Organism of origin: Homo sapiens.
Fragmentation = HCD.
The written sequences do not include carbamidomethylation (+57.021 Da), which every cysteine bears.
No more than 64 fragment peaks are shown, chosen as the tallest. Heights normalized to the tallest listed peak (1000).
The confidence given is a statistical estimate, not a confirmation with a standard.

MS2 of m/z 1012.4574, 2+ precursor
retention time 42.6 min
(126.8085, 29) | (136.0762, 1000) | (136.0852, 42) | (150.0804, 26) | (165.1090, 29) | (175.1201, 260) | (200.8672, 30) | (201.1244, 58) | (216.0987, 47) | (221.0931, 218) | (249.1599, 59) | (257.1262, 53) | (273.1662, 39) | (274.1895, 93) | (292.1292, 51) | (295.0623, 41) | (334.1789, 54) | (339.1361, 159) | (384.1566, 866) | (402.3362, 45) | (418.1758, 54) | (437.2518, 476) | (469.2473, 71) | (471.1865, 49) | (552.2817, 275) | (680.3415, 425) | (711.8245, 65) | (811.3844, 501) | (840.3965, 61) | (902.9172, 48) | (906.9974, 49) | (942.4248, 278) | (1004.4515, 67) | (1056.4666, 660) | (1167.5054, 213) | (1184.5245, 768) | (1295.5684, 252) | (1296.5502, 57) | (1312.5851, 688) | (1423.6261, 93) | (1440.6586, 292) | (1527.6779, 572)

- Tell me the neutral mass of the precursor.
  Mass (neutral) 2022.900 Da, computed as (m/z − 1.00728) × 2.

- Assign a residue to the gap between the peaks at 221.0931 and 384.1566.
  Between the peaks lies a gap of 163.0635, matching tyrosine (Y), for which the residue mass is 163.0633.

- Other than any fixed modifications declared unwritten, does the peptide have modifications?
  No, none to report.

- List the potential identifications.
  YGYLSQQQNMMQDYVR
ID confidence: 0.99
Other candidates: none in contention

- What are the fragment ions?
  y1 = 175.1201, y2 = 274.1895, y3 = 437.2518, y4 = 552.2817, y5 = 680.3415, y6 = 811.3844, y7 = 942.4248, y8 = 1056.4666, y9 = 1184.5245, y10 = 1312.5851, y11 = 1440.6586, y12 = 1527.6779, b2 = 221.0931, b3 = 384.1566, b7 = 840.3965, y9-NH3 = 1167.5054, y10-NH3 = 1295.5684, y11-NH3 = 1423.6261, y11-H2O^2+ = 711.8245, int(LS) = 201.1244, int(SQ) = 216.0987, int(QQ) = 257.1262, int(GYL) = 334.1789, Y immonium = 136.0762

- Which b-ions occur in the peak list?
  b2, b3 and b7.